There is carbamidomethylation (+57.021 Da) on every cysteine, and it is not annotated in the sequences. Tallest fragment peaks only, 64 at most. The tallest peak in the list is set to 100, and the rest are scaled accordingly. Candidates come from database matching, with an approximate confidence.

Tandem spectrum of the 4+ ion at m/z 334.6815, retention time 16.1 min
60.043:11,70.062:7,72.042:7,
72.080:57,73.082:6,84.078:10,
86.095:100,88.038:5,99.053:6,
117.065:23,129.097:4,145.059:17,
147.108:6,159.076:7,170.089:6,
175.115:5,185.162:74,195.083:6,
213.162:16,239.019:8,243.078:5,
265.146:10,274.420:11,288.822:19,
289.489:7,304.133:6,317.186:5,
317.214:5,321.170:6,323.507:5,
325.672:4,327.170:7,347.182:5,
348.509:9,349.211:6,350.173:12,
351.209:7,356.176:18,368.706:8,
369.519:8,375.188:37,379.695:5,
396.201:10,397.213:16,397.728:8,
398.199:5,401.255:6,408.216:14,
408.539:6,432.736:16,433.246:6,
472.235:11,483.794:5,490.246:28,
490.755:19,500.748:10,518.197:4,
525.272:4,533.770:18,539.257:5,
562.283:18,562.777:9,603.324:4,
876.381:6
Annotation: 349.211 is y3; 368.706 is y6++; 397.213 is y7++; 265.146 is y7+++; 432.736 is y8++; 490.246 is y9++; 327.170 is y9+++; 533.770 is y10++; 356.176 is y10+++; 562.283 is y11++; 375.188 is y11+++; 408.216 is y12+++; 213.162 is b2; 472.235 is b5; 525.272 is b6-H2O; 185.162 is a2; 117.065 is internal-GS-CO; 145.059 is internal-GS; 72.080 is V immonium; 86.095 is L/I immonium; 73.082 is V immonium isotope
Suggested sequence: LVGSDAGHHLTTK
How sure: 0.99
Other contenders: none found
Formula: C57H94N18O19
Precursor mass error: +2.0 ppm
Bonds covered: 8 of 12
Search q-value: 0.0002
Source protein: MPN domain-containing protein (L484_014870, W9S237)
Order not shown by the fragments: H8-L10, T11-K13

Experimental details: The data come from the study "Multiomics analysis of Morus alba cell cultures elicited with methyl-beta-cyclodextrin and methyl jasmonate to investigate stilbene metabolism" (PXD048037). organism=Morus alba. The sample: material: suspension culture cells; extract: total protein, phenol extraction, tryptic digest. Protease: trypsin. MS instrument: 6550 iFunnel Q-TOF LC/MS | fragmentation: CID.